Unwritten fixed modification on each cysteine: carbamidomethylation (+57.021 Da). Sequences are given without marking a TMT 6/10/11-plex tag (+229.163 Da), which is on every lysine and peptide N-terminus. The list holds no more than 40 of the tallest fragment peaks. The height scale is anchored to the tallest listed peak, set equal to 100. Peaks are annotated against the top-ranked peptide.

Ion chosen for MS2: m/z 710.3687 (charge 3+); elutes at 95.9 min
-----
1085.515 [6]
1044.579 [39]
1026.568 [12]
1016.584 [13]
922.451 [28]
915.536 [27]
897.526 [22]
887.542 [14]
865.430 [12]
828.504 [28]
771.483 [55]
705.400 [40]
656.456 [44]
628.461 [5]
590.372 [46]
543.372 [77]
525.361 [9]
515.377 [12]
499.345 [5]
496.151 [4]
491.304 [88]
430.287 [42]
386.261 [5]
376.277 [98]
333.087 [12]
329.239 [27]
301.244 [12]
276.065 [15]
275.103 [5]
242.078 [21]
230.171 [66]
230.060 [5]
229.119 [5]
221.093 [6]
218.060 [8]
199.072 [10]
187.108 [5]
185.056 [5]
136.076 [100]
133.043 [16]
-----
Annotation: 376.277 y1+, 491.304 y2+, 590.372 y3+, 705.400 y4+, 865.430 y5+, 922.451 y6+, 1085.515 y7+, 329.239 b1+, 430.287 b2+, 543.372 b3+, 656.456 b4+, 771.483 b5+, 828.504 b6+, 915.536 b7+, 1044.579 b8+, 525.361 b3-H2O+, 897.526 b7-H2O+, 1026.568 b8-H2O+, 301.244 a1+, 515.377 a3+, 628.461 a4+, 887.542 a7+, 1016.584 a8+, 218.060 GC internal, 221.093 YG internal, 229.119 LD internal, 276.065 CD internal, 333.087 GCD internal, 496.151 YGCD internal, 133.043 immonium C(cam), 136.076 immonium Y, 230.171 cleaved tag
Sequence: VTLLDGSEYGCDVDK
Match probability: 0.99
Could also be: none in contention
Chemical formula: C86[13C]8H151N19[15N]2O32S; Theoretical neutral mass: 2128.0764 Da; Precursor error: +3.7 ppm; Explained intensity: 94%; Bonds covered: 14 of 14; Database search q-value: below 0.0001; Observed mass: 2128.084 Da; Order not fixed by the main ion series: none

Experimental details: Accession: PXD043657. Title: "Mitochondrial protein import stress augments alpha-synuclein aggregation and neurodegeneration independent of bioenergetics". Origin (species): Mus musculus. Sample details: material: spinal cord, Triton X-100 insoluble fraction; extract: 0.5% Triton X-100 insoluble fraction. Proteins were cut into peptides with trypsin. Data acquired on Orbitrap Fusion Lumos.